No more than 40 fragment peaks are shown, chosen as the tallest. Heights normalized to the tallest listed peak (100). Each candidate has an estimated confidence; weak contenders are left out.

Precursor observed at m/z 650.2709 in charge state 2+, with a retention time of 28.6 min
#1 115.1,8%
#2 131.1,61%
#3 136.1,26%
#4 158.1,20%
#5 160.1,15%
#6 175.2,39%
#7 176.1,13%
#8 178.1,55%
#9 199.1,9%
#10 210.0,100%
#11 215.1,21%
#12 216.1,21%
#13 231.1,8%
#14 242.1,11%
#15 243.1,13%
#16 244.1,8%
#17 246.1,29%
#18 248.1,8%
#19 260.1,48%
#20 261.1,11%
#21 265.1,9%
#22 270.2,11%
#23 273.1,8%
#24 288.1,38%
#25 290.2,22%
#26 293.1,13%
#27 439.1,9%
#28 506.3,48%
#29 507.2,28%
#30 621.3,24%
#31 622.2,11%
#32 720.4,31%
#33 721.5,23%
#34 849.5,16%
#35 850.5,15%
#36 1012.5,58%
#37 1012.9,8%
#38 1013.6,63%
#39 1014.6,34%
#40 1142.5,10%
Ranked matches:
- (cam)-TEYEVDSEDR (possible, 40%)
- TE(cam)YEVDSEDR (unlikely, 30%)
These differ only in where the modification sits.
Observed mass: 1298.527 Da
Fragment ions (top candidate): 131.1 a1, 1012.5 y8, 506.3 y4, 260.1 a2, 175.2 y1, 288.1 b2, 720.4 y6, 136.1 imm. Y, 621.3 y5, 290.2 y2, 158.1 y1-NH3, 849.5 y7, 622.2 y5 iso1, 270.2 b2-H2O, 273.1 y2-NH3

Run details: The proteins were cleaved with trypsin. Ions fragmented via HCD. Expect fragment mass errors of up to 0.5 m/z.